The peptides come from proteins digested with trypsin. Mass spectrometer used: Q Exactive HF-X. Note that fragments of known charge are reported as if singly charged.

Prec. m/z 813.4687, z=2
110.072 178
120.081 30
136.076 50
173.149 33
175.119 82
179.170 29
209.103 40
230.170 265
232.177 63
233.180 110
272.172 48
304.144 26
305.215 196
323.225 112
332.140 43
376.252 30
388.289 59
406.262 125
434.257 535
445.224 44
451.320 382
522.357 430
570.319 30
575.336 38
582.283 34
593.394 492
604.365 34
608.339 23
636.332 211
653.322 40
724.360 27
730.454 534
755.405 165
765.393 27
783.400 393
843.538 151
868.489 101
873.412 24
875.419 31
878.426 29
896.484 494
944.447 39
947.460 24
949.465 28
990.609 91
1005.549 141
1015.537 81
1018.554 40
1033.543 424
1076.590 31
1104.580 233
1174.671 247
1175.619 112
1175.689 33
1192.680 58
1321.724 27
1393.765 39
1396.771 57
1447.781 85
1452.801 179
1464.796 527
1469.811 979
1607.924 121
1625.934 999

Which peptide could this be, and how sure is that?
{"(tmtpro)-EW(ox)FLHAAK(tmtpro)": 0.90}

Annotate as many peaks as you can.
110.072 = imm(H), 120.081 = imm(F), 209.103 = internal-HA, 305.215 = tag ion, 406.262 = a1, 434.257 = b1, 451.320 = y1, 522.357 = y2, 593.394 = y3, 608.339 = a2, 636.332 = b2, 730.454 = y4, 755.405 = a3, 765.393 = b3-18, 783.400 = b3, 843.538 = y5, 868.489 = a4, 896.484 = b4, 990.609 = y6, 1005.549 = a5, 1015.537 = b5-18, 1033.543 = b5, 1076.590 = a6, 1104.580 = b6, 1175.619 = b7, 1192.680 = y7, 1625.934 = p